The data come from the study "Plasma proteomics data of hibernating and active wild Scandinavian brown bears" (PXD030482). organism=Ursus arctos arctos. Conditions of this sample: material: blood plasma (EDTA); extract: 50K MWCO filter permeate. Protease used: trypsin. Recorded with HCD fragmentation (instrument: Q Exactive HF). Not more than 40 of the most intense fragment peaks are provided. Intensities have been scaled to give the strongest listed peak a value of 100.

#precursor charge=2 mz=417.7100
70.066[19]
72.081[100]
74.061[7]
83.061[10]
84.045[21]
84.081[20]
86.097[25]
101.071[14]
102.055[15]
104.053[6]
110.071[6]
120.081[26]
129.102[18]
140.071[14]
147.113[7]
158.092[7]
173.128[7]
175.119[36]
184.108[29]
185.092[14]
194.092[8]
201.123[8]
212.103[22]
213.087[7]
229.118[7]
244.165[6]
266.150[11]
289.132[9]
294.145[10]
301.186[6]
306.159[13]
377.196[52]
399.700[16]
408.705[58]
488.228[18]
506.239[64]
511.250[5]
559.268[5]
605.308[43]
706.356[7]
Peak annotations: 72.081 imm V, 74.061 imm T, 84.045 imm E-H2O, 101.071 a1, 102.055 imm E, 104.053 imm M, 158.092 y1-NH3, 173.128 TV-CO internal, 175.119 y1, 201.123 TV internal, 212.103 b2-H2O, 213.087 b2-NH3, 229.118 VE internal, 289.132 y2-NH3, 301.186 a3, 306.159 y2, 377.196 y3, 408.705 prec-H2O²⁺, 488.228 y4-H2O, 506.239 y4, 511.250 b5-H2O, 605.308 y5, 706.356 y6
Peptide matches:
- QTVEAMR (prob. 0.99)
Error: -1.3 ppm
Cleavages seen: 6 of 6
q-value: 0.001
Observed mass: 833.405 Da
Residues whose order the peaks leave open: none